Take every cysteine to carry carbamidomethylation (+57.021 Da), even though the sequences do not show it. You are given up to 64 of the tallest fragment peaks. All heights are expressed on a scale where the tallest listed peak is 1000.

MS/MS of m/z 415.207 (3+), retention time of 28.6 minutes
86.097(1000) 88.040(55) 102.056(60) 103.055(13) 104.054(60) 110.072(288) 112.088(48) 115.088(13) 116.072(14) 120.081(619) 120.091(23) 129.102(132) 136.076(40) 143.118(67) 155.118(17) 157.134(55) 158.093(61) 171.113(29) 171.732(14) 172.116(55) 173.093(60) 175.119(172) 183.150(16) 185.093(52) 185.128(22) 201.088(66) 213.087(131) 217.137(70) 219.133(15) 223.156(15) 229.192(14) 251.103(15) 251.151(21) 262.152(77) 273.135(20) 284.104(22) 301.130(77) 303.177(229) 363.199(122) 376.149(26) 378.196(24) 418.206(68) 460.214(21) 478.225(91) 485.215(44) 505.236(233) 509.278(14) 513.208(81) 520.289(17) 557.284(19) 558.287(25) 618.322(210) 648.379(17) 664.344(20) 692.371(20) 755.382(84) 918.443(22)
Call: LPDYHLSDAGR (confident)
Chemical formula: C54H82N16O18 | Monoisotopic mass: 1242.5993 Da | Backbone bonds with an ion: 7 of 10 | Precursor neutral mass: 1242.599 Da | Residues the ladder does not order: L1-D3, A9-G10
Identified fragments: 86.097 [Imm-L/I] | 110.072 [Imm-H] | 505.236 [y5] | 303.177 [y3] | 618.322 [y6] | 175.119 [y1] | 213.087 [PD internal] | 755.382 [y7] | 513.208 [PDYH internal] | 301.130 [YH internal] | 418.206 [y4] | 158.093 [y1-NH3] | 88.040 [Imm-D] | 185.093 [PD-CO internal] | 112.088 [Imm-R-NH3] | 136.076 [Imm-Y] | 376.149 [PDY internal] | 378.196 [y7^2] | 918.443 [y8] | 251.151 [HL internal] | 273.135 [YH-CO internal] | 183.150 [a2] | 223.156 [HL-CO internal]

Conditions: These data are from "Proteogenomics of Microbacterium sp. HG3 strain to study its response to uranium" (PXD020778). The analysed material came from Microbacterium sp. Sample conditions: strain: HG3. Proteolysis was carried out with trypsin. The data come from Q Exactive HF.